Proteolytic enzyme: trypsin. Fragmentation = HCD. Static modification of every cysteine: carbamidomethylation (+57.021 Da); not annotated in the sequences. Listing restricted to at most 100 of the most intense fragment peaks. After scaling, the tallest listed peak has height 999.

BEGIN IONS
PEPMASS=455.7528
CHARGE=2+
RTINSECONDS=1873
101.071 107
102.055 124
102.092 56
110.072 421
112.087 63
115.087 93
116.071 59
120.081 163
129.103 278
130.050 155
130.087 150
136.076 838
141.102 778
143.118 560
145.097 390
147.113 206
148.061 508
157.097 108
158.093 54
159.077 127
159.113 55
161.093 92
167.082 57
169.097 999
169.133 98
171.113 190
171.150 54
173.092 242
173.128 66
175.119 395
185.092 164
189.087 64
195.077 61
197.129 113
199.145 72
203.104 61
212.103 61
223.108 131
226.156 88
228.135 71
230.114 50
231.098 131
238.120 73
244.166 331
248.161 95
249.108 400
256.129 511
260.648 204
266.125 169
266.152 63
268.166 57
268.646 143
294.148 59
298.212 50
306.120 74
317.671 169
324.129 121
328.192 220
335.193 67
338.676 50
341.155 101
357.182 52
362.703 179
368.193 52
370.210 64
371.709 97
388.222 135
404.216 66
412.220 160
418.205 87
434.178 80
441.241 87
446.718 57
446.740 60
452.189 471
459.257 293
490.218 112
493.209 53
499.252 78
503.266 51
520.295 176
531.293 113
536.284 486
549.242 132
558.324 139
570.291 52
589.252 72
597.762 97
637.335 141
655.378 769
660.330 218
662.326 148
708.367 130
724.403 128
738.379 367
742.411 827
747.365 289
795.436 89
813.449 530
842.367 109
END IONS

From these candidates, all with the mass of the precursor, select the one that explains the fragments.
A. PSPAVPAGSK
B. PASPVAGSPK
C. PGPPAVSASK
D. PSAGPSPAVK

(B)

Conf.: 0.99
Annotated peaks:
y1 147.113
y2 244.166
y4 388.222
y5 459.257
y6 558.324
y7 655.378
y7++ 328.192
y8 742.411
y8++ 371.709
y9 813.449
b2 169.097
b3 256.129
y1-H2O 129.103
y1-NH3 130.087
y2-H2O 226.156
y4-H2O 370.210
y5-H2O 441.241
y8-H2O 724.403
y8-H2O++ 362.703
y9-H2O 795.436
b3-H2O 238.120
a2 141.102
a3 228.135
internal PVA 268.166
internal PVAGS 412.220